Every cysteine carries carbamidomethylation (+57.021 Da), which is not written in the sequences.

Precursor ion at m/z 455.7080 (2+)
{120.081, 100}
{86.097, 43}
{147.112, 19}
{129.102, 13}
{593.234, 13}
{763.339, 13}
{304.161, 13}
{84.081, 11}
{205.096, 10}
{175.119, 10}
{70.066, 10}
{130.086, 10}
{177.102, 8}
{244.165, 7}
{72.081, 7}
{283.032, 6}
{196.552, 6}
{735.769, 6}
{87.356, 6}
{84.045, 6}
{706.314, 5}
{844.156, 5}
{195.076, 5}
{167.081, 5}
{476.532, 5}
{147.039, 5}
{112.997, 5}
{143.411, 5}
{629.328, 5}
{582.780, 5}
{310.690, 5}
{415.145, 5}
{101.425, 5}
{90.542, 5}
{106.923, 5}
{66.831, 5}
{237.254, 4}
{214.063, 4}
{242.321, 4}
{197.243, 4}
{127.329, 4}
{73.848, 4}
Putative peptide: FGLCEER
Confidence: very high, 99%
Molecular formula: C38H59N11O13S
Calculated mass: 909.4015 Da
Mass error: -0.0 ppm
Backbone bonds with an ion: 5 of 6
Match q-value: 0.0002
Peak identities:
m/z 84.05: imm. E-18
m/z 86.10: imm. L/I
m/z 120.08: imm. F
m/z 175.12: y1
m/z 177.10: a2
m/z 205.10: b2
m/z 304.16: y2
m/z 593.23: y4
m/z 706.31: y5
m/z 763.34: y6

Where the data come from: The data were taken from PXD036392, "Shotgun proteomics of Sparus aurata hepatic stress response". The sample is from Sparus aurata. Recorded for this sample: material: liver; trial: net handling; time: 45 days. Peptides were generated by digestion with trypsin. Tandem mass spectra were obtained on Q Exactive.